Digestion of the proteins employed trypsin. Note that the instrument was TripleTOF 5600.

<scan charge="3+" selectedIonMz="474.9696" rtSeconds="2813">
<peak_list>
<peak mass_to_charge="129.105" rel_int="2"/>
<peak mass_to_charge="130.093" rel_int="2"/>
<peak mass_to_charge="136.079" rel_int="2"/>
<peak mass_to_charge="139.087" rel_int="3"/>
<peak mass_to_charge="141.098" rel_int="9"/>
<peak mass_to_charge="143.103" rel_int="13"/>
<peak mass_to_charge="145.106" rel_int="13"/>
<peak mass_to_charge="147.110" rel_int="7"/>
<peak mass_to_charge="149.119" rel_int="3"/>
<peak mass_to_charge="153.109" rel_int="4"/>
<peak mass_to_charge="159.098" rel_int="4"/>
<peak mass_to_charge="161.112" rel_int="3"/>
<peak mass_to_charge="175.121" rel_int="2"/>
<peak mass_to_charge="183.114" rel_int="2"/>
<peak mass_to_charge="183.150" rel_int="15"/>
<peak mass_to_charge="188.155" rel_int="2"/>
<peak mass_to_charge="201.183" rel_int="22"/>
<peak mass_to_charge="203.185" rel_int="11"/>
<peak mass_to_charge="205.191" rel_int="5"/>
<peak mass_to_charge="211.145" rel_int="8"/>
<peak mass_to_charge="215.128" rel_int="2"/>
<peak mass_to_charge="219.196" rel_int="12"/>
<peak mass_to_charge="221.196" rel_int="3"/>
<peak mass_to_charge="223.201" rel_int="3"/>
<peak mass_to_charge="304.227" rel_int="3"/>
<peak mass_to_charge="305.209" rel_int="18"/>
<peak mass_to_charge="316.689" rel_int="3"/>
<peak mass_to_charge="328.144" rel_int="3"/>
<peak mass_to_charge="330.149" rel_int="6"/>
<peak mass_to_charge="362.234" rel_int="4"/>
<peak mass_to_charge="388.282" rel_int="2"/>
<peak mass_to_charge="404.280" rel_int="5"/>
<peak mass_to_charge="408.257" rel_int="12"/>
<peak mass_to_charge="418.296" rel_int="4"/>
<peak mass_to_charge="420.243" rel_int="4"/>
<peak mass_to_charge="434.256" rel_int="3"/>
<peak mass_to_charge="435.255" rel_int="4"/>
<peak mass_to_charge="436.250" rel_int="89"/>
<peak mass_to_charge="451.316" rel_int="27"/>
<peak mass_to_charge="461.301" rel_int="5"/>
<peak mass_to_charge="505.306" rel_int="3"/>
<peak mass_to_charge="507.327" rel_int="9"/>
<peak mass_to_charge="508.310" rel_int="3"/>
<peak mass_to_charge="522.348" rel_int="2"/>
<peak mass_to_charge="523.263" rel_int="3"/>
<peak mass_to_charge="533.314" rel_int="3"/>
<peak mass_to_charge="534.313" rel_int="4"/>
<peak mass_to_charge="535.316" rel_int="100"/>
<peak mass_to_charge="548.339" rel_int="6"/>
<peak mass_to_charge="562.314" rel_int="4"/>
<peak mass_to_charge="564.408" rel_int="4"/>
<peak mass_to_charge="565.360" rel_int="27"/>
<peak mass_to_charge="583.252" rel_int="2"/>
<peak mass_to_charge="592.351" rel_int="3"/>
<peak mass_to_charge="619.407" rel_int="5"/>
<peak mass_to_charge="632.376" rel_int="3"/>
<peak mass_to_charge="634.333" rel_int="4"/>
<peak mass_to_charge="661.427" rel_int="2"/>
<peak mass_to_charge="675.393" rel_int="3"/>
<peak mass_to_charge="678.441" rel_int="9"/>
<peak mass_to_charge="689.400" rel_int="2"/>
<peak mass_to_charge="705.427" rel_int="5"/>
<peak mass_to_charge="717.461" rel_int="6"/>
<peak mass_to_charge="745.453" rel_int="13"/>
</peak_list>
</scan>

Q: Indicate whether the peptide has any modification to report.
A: Yes; an iTRAQ 8-plex tag on the N-terminus and an iTRAQ 8-plex tag on K7.

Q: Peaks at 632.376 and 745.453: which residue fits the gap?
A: It works out to 113.077, which fits leucine or isoleucine (L/I) (residue mass 113.084).

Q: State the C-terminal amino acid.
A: K (lysine).

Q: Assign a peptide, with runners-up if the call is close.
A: [iTRAQ8plex]-MVPLLNK[iTRAQ8plex], probability 0.98

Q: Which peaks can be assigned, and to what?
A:
305.21 → whole tag
408.26 → a(1)
436.25 → b(1)
451.32 → y(1)
507.33 → a(2)
535.32 → b(2)
565.36 → y(2)
632.38 → b(3)
678.44 → y(3)
717.46 → a(4)
745.45 → b(4)

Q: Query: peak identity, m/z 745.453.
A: The m/z 745.453 peak is b(4), meaning the first 4 residues (MVPL), charge 1+.

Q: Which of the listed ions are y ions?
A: y1, y2 and y3.

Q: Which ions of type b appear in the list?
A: b1, b2, b3 and b4.

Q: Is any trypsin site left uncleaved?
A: Zero missed sites.